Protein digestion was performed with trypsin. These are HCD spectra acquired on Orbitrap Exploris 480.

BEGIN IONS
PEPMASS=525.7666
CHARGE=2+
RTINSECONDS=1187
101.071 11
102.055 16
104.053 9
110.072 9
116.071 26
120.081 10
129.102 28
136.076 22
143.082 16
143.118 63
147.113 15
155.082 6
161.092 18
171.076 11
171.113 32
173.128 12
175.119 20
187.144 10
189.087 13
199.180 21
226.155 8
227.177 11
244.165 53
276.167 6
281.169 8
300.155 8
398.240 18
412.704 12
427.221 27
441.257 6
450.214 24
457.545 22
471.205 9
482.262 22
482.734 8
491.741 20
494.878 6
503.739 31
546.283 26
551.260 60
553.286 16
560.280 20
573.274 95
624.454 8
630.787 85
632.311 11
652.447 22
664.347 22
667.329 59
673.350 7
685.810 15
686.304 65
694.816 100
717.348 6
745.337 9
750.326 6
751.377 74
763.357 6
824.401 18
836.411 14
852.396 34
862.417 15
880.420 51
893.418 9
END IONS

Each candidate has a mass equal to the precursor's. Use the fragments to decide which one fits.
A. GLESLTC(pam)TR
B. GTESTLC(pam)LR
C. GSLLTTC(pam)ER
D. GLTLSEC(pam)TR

A = GLESLTC(pam)TR. Match counts for b and y ions: 9 for A, 1 for B, 1 for C and 5 for D.

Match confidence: fairly high
Identified fragments: y1 +R = 175.119; y2 +T = 276.167; y3 +C(pam) = 450.214; y4 +T = 551.260; y5 +L = 664.347; y6 +S = 751.377; y7 +E = 880.420; b2 +GL = 171.113; b3 +E = 300.155; y7-H2O = 862.417; b5-H2O = 482.262; a2 = 143.118; immonium E = 102.055